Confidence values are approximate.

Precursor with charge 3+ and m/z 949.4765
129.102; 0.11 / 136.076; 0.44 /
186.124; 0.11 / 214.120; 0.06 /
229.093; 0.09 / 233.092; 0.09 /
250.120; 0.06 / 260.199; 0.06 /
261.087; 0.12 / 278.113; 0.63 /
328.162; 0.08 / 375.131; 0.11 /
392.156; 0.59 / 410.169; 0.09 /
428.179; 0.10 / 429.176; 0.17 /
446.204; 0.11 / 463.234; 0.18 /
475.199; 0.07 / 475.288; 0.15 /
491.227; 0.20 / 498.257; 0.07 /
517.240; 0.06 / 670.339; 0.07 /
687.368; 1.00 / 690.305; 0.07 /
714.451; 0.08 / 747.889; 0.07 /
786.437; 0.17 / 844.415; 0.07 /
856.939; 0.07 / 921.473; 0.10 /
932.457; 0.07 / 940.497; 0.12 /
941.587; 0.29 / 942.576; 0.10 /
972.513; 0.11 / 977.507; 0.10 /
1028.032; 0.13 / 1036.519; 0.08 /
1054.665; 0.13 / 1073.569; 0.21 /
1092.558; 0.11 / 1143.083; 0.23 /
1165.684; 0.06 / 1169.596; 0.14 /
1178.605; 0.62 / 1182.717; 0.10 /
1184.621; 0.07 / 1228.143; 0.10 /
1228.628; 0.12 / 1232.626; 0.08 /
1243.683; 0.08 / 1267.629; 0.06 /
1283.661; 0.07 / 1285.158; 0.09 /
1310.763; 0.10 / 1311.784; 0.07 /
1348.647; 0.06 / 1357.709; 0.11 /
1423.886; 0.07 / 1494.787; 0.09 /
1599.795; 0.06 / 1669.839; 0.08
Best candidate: YNNVATETIQFAHNGITWVPDNTIK [confident]
Calculated monoisotopic mass: 2845.4035 Da; Precursor mass error: +1.5 ppm; Matched intensity: 70%; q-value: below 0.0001; From protein: DUF5017 domain-containing protein (Celly_1083, F0REV7); Location: 271-295; Protein's organism: Cellulophaga lytica; Precursor neutral mass: 2845.408 Da; Residues the ladder does not order: Y1-N2, I9-Q10, F11-A12, G15-I16, P20-D21, N22-T23, I24-K25
Matched peaks:
129.102; 0.11 <y1-H2O> / 136.076; 0.44 <Y immonium> /
186.124; 0.11 <int NV-CO> / 214.120; 0.06 <int NV> /
229.093; 0.09 <int NN> / 233.092; 0.09 <?> /
250.120; 0.06 <a2> / 260.199; 0.06 <y2> /
261.087; 0.12 <b2-NH3> / 278.113; 0.63 <b2> /
328.162; 0.08 <int NNV> / 375.131; 0.11 <b3-NH3> /
392.156; 0.59 <b3> / 410.169; 0.09 <?> /
428.179; 0.10 <int PDNT> / 429.176; 0.17 <?> /
446.204; 0.11 <?> / 463.234; 0.18 <a4> /
475.199; 0.07 <?> / 475.288; 0.15 <y4> /
491.227; 0.20 <b4> / 498.257; 0.07 <?> /
517.240; 0.06 <?> / 670.339; 0.07 <y6-NH3> /
687.368; 1.00 <y6> / 690.305; 0.07 <?> /
714.451; 0.08 <?> / 747.889; 0.07 <y13++> /
786.437; 0.17 <y7> / 844.415; 0.07 <?> /
856.939; 0.07 <y15++> / 921.473; 0.10 <?> /
932.457; 0.07 <?> / 940.497; 0.12 <?> /
941.587; 0.29 <?> / 942.576; 0.10 <?> /
972.513; 0.11 <y8> / 977.507; 0.10 <y17++> /
1028.032; 0.13 <y18++> / 1036.519; 0.08 <?> /
1054.665; 0.13 <?> / 1073.569; 0.21 <y9> /
1092.558; 0.11 <y19++> / 1143.083; 0.23 <y20++> /
1165.684; 0.06 <?> / 1169.596; 0.14 <y21-H2O++> /
1178.605; 0.62 <y21++> / 1182.717; 0.10 <?> /
1184.621; 0.07 <?> / 1228.143; 0.10 <y22++> /
1228.628; 0.12 <?> / 1232.626; 0.08 <?> /
1243.683; 0.08 <y11> / 1267.629; 0.06 <?> /
1283.661; 0.07 <?> / 1285.158; 0.09 <y23++> /
1310.763; 0.10 <?> / 1311.784; 0.07 <?> /
1348.647; 0.06 <?> / 1357.709; 0.11 <y12> /
1423.886; 0.07 <?> / 1494.787; 0.09 <y13> /
1599.795; 0.06 <?> / 1669.839; 0.08 <?>

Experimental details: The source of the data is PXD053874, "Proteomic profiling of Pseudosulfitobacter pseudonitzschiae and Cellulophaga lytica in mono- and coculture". The study covers Cellulophaga lytica and Pseudosulfitobacter pseudonitzschiae. Experimental condition: material: cells from agar colonies; medium: RMAR agar (1.2% agar). Protease for the digest: trypsin. Spectra were recorded on Orbitrap Exploris 480 using HCD fragmentation.